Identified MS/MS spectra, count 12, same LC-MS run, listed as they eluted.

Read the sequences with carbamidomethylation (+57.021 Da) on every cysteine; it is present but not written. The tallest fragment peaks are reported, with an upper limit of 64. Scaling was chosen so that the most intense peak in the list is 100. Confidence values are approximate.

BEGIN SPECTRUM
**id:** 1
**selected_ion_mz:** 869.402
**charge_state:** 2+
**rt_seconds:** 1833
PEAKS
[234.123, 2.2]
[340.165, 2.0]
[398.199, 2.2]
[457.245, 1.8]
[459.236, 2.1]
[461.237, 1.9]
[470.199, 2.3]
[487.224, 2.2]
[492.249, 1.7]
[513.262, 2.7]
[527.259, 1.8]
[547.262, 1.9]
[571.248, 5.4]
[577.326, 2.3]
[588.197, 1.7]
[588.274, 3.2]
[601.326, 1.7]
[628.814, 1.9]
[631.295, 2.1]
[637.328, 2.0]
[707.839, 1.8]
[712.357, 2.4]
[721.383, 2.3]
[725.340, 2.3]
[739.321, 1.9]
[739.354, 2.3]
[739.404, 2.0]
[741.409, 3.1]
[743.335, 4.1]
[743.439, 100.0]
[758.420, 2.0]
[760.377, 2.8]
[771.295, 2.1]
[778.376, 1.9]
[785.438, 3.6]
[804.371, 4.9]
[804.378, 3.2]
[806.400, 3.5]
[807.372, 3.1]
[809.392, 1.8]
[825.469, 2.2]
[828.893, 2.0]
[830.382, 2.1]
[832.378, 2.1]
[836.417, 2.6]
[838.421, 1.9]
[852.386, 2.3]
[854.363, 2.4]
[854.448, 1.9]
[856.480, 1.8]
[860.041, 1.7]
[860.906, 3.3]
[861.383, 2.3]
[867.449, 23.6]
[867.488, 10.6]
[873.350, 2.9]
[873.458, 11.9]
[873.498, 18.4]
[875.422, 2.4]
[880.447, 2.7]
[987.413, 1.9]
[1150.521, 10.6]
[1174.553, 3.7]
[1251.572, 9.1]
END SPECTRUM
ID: GPANFTPDEEEEFKK
Match confidence: highly likely
Modified residues: none | Elemental formula: C77H112N18O28 | Cleavages seen: 4 of 14
Labelled peaks: y6 = 809.392 | y9 = 1150.521 | y10 = 1251.572 | b4 = 340.165 | b5 = 487.224 | b6 = 588.274 | y14-17^2 = 832.378 | b5-17 = 470.199 | b6-17 = 571.248 | a5 = 459.236

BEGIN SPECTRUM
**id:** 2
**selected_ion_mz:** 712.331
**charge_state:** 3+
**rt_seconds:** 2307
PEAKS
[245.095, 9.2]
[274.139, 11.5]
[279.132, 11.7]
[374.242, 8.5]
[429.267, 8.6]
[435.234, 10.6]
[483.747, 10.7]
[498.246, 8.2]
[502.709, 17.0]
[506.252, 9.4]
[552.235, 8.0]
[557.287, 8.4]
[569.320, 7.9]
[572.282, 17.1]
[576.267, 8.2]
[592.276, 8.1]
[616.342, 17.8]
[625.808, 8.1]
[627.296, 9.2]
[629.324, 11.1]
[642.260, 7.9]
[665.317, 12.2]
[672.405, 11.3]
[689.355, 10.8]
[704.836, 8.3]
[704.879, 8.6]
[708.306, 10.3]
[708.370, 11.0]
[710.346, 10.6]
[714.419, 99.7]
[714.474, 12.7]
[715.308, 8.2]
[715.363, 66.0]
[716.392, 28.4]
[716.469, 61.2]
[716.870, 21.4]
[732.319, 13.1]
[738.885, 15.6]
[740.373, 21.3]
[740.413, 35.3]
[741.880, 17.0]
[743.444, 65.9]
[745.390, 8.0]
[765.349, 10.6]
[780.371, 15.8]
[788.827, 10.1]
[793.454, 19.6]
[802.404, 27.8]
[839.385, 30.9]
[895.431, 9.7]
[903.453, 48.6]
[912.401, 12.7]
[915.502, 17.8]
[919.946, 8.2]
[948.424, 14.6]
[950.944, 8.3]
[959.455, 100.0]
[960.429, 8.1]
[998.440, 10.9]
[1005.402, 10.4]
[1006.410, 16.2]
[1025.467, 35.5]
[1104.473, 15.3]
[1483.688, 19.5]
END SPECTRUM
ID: FDHQNTFDVQTGEQALER
Match confidence: highly likely
Modified residues: none | Elemental formula: C91H135N27O33 | Cleavages seen: 7 of 17
Labelled peaks: y5 = 616.342 | y6 = 745.390 | y7 = 802.404 | y8 = 903.453 | b5 = 642.260 | b8 = 1005.402 | b9 = 1104.473 | y10-17^2 = 557.287 | b2-18 = 245.095

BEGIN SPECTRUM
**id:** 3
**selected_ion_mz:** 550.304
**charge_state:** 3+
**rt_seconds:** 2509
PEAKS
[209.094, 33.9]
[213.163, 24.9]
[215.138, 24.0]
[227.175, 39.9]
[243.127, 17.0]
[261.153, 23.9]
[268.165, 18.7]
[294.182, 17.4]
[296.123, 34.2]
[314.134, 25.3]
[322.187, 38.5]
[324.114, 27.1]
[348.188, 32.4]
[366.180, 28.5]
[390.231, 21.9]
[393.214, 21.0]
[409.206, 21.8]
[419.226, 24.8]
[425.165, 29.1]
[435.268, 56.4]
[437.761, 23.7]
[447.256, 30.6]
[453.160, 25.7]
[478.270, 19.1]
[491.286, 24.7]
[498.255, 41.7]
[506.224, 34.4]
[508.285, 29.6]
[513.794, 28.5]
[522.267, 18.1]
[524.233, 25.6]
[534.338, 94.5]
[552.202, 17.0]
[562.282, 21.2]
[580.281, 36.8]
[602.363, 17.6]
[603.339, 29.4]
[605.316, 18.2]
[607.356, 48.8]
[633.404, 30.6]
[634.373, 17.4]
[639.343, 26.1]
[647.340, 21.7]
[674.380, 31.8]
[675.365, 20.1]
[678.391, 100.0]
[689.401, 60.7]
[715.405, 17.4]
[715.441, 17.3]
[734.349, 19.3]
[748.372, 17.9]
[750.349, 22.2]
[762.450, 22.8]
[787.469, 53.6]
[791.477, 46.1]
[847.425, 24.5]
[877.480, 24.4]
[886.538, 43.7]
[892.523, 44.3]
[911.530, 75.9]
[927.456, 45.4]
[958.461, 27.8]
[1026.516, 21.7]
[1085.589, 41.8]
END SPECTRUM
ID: LLEPGLVDHIDVSNK
Match confidence: highly likely
Modified residues: none | Elemental formula: C73H121N19O24 | Cleavages seen: 9 of 14
Labelled peaks: y2 = 261.153 | y3 = 348.188 | y4 = 447.256 | y5 = 562.282 | y6 = 675.365 | y8 = 927.456 | y9 = 1026.516 | y12^2 = 647.340 | b2 = 227.175
Probably co-isolated: TLVLALATGNK (2+), giving b2 = 215.138 | y4 = 419.226 | y7 = 674.380 | y8 = 787.469 | y9 = 886.538

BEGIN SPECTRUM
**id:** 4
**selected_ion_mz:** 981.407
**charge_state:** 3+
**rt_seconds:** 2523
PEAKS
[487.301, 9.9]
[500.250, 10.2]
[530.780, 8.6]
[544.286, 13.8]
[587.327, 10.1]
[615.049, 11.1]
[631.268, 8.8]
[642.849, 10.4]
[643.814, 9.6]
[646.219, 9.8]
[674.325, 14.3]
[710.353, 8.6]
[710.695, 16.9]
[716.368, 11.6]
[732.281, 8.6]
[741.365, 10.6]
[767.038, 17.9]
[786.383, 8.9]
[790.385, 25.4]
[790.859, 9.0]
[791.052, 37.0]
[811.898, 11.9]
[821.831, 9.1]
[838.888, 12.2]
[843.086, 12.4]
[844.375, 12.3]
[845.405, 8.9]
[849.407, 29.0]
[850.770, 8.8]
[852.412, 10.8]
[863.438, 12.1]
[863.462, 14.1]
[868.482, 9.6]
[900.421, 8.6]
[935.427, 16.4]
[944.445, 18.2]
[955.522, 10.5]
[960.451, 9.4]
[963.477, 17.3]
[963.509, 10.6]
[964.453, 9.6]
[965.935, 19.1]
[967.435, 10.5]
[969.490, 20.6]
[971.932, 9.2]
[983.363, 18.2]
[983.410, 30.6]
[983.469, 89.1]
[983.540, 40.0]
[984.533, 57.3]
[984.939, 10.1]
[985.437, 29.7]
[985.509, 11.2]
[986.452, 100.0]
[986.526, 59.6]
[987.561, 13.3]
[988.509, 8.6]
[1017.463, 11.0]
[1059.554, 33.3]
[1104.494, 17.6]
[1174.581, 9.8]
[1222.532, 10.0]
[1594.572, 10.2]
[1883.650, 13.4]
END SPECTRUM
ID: GEETQEM(ox)QEEEEESSDPVFDNAIQR
Match confidence: highly likely
Modified residues: oxidation on M7 | Elemental formula: C118H180N32O54S | Cleavages seen: 6 of 24
Labelled peaks: y4 = 487.301 | y6 = 716.368 | y7 = 863.438 | y9 = 1059.554 | y10 = 1174.581 | b13 = 1594.572 | b16 = 1883.650

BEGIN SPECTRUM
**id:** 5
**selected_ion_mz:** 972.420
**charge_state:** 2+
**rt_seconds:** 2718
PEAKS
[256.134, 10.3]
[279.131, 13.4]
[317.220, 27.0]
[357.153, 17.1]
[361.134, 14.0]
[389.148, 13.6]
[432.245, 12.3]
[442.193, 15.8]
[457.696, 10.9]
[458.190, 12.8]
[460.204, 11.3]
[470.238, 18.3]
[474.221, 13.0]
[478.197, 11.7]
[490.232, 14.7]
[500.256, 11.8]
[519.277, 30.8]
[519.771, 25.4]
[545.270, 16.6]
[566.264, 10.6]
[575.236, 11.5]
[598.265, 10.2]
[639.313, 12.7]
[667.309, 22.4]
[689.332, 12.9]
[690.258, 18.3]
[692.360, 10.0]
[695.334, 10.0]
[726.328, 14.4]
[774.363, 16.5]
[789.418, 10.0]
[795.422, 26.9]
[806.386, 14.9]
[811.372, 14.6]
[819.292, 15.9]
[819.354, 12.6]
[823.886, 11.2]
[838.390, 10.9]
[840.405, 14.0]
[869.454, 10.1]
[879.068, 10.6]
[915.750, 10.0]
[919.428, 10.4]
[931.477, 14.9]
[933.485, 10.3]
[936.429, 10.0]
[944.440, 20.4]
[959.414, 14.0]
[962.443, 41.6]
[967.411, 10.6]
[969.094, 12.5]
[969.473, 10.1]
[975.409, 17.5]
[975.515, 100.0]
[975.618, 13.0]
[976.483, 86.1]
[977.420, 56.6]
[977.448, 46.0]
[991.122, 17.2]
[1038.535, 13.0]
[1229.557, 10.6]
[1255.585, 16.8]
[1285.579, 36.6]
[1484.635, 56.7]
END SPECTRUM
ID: SGESVDDESENYLSDLGK
Match confidence: almost certain
Modified residues: none | Elemental formula: C79H122N20O37 | Cleavages seen: 9 of 17
Labelled peaks: y3 = 317.220 | y4 = 432.245 | y5 = 519.277 | y7 = 795.422 | y13 = 1484.635 | b4 = 361.134 | b5 = 460.204 | b6 = 575.236 | b7 = 690.258 | b8 = 819.292 | b5-18 = 442.193

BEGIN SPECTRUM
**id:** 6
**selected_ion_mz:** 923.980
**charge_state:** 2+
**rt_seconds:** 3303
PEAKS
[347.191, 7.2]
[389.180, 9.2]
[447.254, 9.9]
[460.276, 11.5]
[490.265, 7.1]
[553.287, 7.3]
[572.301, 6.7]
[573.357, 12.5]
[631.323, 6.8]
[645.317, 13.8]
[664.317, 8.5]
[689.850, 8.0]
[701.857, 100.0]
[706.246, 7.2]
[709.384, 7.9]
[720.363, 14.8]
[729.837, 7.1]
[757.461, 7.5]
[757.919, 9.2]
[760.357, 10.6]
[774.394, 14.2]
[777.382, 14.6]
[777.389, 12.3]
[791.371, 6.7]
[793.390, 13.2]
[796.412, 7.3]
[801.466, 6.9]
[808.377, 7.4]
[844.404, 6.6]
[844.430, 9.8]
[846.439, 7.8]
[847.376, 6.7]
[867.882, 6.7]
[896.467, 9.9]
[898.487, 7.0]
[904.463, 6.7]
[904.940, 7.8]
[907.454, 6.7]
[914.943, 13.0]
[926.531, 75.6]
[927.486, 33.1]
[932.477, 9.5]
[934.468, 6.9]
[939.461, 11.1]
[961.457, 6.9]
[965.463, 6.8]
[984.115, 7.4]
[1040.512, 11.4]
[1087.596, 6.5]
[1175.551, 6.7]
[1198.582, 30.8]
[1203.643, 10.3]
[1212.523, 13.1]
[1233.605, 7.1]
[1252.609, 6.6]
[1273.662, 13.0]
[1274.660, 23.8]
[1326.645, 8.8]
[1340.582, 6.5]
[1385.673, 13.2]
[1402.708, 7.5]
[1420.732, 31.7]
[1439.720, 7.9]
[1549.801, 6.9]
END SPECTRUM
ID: GQLQFADNSELALIEAK
Match confidence: highly likely
Modified residues: none | Elemental formula: C81H131N21O28 | Cleavages seen: 6 of 16
Labelled peaks: y3 = 347.191 | y4 = 460.276 | y5 = 573.357 | y10 = 1087.596 | y12 = 1273.662 | y13 = 1420.732 | b7 = 760.357 | y13-18 = 1402.708 | y13-18^2 = 701.857

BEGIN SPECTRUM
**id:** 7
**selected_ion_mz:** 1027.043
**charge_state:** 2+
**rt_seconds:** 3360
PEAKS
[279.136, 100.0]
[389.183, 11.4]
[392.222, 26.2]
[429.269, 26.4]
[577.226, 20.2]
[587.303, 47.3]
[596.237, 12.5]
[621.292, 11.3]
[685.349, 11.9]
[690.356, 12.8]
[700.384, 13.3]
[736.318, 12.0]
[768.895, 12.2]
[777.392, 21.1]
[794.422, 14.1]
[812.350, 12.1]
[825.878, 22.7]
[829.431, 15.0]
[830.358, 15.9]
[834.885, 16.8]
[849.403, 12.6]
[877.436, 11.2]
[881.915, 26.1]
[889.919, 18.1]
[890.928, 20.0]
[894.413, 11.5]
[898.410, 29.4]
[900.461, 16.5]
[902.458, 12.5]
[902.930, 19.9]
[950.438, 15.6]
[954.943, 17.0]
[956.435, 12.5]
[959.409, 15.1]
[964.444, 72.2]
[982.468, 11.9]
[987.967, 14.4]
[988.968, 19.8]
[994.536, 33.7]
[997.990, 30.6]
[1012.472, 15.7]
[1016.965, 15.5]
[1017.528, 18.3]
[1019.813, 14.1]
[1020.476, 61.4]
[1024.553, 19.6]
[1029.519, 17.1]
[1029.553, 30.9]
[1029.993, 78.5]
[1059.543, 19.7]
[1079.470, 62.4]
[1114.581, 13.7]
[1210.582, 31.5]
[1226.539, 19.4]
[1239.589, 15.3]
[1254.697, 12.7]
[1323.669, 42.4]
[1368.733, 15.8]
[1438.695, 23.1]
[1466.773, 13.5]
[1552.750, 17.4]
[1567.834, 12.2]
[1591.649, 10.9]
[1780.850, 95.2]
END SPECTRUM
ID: ALATEAGANFISITGSTLTSK
Match confidence: highly likely
Modified residues: none | Elemental formula: C89H149N23O32 | Cleavages seen: 5 of 20
Labelled peaks: y8 = 794.422 | y10 = 994.536 | y12 = 1254.697 | y13 = 1368.733 | y16 = 1567.834 | b8 = 685.349 | b11 = 1059.543 | y8-17 = 777.392
Probably co-isolated: LINENGSIVNVAEIPDDLK (2+), giving y5 = 587.303 | y6 = 700.384 | y7 = 829.431 | y8 = 900.461 | b14 = 1466.773

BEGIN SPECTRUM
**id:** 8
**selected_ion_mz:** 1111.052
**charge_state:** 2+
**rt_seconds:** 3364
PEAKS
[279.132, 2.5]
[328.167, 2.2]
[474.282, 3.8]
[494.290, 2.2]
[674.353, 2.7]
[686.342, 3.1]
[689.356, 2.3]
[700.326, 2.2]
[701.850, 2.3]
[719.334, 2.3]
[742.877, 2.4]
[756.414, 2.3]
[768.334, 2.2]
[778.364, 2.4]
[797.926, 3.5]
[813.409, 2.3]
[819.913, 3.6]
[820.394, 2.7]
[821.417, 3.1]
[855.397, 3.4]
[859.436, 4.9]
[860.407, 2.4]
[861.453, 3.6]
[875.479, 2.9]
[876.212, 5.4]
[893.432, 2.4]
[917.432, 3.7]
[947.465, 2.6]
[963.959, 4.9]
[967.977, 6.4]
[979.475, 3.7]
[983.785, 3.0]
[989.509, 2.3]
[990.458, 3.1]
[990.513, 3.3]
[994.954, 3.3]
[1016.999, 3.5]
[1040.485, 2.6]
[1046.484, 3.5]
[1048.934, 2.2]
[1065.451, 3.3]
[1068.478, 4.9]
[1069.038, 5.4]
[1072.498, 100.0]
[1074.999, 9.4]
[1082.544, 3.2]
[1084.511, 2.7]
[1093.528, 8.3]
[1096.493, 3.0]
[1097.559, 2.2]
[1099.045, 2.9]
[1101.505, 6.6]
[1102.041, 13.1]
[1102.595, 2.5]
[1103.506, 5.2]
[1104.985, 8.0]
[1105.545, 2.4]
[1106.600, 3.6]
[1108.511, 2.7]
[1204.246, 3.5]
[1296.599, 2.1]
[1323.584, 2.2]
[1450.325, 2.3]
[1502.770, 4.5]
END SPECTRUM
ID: TSVTGSWSQNAIQTTNAWLR
Match confidence: highly likely
Modified residues: none | Elemental formula: C96H149N29O32 | Cleavages seen: 6 of 19
Labelled peaks: y3 = 474.282 | y7 = 861.453 | y8 = 989.509 | y9 = 1102.595 | y13 = 1502.770 | y18^2 = 1016.999 | b7 = 719.334 | y13-18^2 = 742.877 | b11-18 = 1101.505 | precursor-18^2 = 1102.041

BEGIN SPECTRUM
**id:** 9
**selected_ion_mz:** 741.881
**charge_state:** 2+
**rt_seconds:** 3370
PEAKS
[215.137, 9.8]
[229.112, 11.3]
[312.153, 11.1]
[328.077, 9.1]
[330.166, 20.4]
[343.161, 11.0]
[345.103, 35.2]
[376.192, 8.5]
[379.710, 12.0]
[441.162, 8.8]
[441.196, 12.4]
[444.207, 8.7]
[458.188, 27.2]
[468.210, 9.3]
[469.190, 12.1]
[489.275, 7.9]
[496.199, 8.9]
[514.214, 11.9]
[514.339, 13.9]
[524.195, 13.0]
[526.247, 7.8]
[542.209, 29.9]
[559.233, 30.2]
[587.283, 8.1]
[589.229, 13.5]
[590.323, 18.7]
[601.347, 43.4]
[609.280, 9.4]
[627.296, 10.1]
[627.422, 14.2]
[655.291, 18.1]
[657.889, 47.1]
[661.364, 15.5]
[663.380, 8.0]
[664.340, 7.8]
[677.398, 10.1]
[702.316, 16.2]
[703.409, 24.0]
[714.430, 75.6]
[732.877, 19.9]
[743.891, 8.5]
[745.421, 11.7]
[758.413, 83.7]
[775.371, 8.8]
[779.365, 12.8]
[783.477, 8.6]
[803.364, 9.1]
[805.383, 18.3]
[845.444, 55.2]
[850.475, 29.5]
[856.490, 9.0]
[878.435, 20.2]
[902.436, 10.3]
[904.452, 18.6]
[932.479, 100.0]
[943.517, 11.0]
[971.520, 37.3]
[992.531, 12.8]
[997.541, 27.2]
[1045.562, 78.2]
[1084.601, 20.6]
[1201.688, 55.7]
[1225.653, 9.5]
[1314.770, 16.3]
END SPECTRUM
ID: QEDLFFSQLTVR
Match confidence: highly likely
Modified residues: none | Elemental formula: C67H103N17O21 | Cleavages seen: 4 of 11
Labelled peaks: y6 = 703.409 | y7 = 850.475 | y8 = 997.541 | y10 = 1225.653 | b4-18 = 468.210 | b4-17 = 469.190 | precursor-18^2 = 732.877

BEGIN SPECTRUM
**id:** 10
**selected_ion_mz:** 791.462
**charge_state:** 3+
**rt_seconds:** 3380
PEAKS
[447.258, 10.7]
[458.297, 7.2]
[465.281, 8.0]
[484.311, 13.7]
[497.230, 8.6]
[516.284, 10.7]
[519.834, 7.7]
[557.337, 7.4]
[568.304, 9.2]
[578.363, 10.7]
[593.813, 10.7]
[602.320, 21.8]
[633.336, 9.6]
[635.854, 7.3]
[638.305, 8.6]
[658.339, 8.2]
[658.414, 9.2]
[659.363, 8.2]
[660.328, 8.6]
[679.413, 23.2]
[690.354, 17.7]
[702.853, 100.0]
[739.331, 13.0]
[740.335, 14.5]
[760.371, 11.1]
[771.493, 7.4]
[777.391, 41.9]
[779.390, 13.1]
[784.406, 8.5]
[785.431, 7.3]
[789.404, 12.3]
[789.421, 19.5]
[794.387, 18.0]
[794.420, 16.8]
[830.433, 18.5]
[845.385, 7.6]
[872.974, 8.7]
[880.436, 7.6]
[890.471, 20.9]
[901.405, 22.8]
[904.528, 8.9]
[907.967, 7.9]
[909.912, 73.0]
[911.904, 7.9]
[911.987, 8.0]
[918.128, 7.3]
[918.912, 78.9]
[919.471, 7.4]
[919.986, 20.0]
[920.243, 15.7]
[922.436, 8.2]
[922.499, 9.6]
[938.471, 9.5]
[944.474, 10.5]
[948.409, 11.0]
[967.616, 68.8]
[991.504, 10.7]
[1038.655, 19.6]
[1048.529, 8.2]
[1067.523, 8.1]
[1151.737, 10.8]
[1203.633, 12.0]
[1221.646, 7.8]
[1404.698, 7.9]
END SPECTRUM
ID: THLLITPQETSIAPVITVTPLK
Match confidence: highly likely
Modified residues: none | Elemental formula: C109H186N26O32 | Cleavages seen: 10 of 21
Labelled peaks: y4 = 458.297 | y6 = 658.414 | y7 = 771.493 | y9 = 967.616 | y9^2 = 484.311 | y10 = 1038.655 | y10^2 = 519.834 | y11 = 1151.737 | b4 = 465.281 | b5 = 578.363 | b6 = 679.413 | b8 = 904.528 | b11 = 1221.646 | b11-18 = 1203.633 | b11-18^2 = 602.320 | b12-17^2 = 659.363

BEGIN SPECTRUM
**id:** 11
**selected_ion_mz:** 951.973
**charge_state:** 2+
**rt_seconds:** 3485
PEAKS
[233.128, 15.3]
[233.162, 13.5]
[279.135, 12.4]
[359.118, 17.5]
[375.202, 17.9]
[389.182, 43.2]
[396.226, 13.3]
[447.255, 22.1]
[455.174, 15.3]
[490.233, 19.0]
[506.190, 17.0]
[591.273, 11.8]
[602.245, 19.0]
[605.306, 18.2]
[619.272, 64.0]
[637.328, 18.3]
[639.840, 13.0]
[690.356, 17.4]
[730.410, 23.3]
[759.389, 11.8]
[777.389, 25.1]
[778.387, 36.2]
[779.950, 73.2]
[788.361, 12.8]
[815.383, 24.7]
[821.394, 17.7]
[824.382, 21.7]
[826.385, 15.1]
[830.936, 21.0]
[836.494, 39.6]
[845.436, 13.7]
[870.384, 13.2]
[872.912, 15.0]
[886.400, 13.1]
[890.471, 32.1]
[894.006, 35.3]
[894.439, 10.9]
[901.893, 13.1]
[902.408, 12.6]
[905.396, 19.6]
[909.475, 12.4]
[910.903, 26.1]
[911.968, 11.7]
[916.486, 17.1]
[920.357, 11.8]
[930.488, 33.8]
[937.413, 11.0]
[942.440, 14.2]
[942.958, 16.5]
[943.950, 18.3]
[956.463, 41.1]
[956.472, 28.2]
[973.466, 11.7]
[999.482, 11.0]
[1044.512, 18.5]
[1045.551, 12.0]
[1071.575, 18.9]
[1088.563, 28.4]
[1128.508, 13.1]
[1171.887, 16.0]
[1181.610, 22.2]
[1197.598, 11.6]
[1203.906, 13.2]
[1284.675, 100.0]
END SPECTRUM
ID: FLNDEPVSAAELEEAIR
Match confidence: almost certain
Modified residues: none | Elemental formula: C83H131N21O30 | Cleavages seen: 8 of 16 | From protein: Elongation factor G-2, mitochondrial (MEFG2, F4IW10)
Labelled peaks: y6 = 730.410 | y8 = 930.488 | y10 = 1088.563 | y12 = 1284.675 | b3 = 375.202 | b4 = 490.233 | b5 = 619.272 | b7 = 815.383 | b8 = 902.408 | b9 = 973.466 | b10 = 1044.512 | b5-17 = 602.245 | a2 = 233.162 | a5 = 591.273 | precursor-18^2 = 942.958 | int(NDE) = 359.118

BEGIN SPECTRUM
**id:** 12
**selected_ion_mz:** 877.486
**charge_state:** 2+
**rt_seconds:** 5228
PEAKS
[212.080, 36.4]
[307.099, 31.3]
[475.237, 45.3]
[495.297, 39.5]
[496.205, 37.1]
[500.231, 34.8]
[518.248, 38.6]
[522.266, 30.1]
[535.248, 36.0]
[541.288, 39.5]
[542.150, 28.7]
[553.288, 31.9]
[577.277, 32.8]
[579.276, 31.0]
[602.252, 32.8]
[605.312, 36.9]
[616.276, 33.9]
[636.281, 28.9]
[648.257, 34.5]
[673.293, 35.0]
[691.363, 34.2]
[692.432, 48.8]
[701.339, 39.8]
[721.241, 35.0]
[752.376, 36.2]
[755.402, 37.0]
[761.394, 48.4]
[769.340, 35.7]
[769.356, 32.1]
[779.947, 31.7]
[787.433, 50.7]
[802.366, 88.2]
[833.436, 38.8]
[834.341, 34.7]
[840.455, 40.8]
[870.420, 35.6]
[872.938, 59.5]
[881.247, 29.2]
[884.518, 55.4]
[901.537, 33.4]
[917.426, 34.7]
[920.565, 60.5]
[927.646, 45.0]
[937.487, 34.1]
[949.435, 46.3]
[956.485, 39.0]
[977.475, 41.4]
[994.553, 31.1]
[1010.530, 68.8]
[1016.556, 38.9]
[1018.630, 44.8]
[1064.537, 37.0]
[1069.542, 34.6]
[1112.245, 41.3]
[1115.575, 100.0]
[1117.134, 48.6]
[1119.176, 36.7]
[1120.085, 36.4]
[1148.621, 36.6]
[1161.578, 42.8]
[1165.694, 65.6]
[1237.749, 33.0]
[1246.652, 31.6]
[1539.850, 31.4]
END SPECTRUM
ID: TLSSEAFVNLLTAIFK
Match confidence: highly likely
Modified residues: none | Elemental formula: C82H132N18O24 | Cleavages seen: 5 of 15
Labelled peaks: y6 = 692.432 | y9 = 1018.630 | y10 = 1165.694 | y14 = 1539.850 | b5 = 518.248 | y8-18 = 901.537 | b5-18 = 500.231

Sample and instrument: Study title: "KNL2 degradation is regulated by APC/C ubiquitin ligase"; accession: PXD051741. Sampled organism(s): Arabidopsis thaliana. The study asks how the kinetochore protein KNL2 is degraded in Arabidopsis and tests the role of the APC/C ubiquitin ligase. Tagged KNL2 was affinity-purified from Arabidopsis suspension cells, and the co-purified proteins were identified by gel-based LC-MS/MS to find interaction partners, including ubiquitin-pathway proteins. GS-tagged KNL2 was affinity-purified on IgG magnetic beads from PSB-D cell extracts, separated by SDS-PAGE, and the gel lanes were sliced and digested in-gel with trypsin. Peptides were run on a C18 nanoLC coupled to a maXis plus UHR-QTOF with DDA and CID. The proteins underwent trypsin digestion. The mass spectrometer was maXis.